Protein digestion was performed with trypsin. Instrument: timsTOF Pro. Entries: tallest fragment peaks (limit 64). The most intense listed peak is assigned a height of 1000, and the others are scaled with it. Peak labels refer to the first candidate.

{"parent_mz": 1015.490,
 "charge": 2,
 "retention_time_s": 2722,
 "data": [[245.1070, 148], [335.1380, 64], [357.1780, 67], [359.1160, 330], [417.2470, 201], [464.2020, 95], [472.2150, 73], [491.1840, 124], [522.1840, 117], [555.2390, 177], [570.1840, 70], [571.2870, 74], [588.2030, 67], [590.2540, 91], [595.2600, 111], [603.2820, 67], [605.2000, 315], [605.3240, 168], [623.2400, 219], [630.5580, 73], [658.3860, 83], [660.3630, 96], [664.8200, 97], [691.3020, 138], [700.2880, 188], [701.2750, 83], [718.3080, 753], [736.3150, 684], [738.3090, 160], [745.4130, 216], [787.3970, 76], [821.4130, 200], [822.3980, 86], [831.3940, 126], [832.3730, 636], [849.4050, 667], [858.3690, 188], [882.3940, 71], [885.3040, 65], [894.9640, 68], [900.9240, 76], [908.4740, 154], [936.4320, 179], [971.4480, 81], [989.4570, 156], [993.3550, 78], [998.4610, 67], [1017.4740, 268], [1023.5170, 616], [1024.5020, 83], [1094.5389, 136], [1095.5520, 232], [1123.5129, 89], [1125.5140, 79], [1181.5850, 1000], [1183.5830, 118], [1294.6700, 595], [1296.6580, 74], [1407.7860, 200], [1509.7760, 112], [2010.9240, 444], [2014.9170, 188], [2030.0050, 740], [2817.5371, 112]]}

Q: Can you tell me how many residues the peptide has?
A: 17 residues.

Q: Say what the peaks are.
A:
m/z 417.2470: y3 +ELR
m/z 658.3860: y5 +QI
m/z 745.4130: y6 +S
m/z 908.4740: y7 +Y
m/z 1023.5170: y8 +D
m/z 1094.5389: y9 +A
m/z 1181.5850: y10 +S
m/z 1294.6700: y11 +I
m/z 359.1160: b3 +DEN
m/z 522.1840: b4 +Y
m/z 623.2400: b5 +T
m/z 736.3150: b6 +L
m/z 849.4050: b7 +I
m/z 936.4320: b8 +S
m/z 718.3080: b6-H2O
m/z 831.3940: b7-H2O
m/z 832.3730: b7-NH3
m/z 989.4570: b9-H2O

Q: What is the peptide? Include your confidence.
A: DENYTLISADYSQIELR
Confidence: near certain

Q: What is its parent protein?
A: DNA polymerase I (polA, A5FJH6), residues 717 to 733.